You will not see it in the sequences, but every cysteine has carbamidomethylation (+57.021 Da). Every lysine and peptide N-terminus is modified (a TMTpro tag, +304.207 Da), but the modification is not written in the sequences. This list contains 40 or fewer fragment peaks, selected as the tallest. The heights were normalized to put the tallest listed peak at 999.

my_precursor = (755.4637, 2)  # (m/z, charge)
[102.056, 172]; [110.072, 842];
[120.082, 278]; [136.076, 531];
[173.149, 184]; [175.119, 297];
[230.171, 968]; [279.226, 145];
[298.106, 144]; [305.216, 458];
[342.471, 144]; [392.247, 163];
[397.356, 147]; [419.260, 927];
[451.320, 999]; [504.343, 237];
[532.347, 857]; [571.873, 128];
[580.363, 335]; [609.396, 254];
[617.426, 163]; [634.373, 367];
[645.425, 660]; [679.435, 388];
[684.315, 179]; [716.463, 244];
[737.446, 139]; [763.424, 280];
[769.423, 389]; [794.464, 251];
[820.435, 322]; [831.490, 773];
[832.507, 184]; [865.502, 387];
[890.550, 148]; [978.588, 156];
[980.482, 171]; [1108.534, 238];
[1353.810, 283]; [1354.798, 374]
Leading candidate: NLIADVEK
Reliability: near certain, 99%
Modifications: only the fixed ones | Elemental formula: C55[13C]14H118N12[15N]4O20 | Calculated monoisotopic mass: 1508.9059 Da | Precursor mass error: +4.6 ppm | Matched intensity: 49% | Cleavages seen: 7 of 7 | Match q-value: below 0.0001 | From protein: ELMO domain-containing protein 1 (Elmod1, Q3V1U8) | Position in protein: 114-121 | Organism: Mus musculus | Neutral mass: 1508.913 Da | Residues whose order the peaks leave open: none
Ions assigned:
E immonium	102.056
cleaved tag	305.216
b1	419.260
y1	451.320
a2	504.343
b2	532.347
y2	580.363
a3	617.426
b3	645.425
y3	679.435
b4	716.463
y4	794.464
b5	831.490
y5	865.502
y6	978.588
Looks chimeric with: SLEEGCQIYLCGTK/3 at m/z 756.07, with y3 609.396, b3 634.373, b4 763.424, y4 769.423, b7 1108.534

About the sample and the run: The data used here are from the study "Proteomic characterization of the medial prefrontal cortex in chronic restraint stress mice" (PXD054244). Source species: Mus musculus. The sample: material: medial prefrontal cortex. For digestion, trypsin was used. The instrument was Orbitrap Fusion Lumos.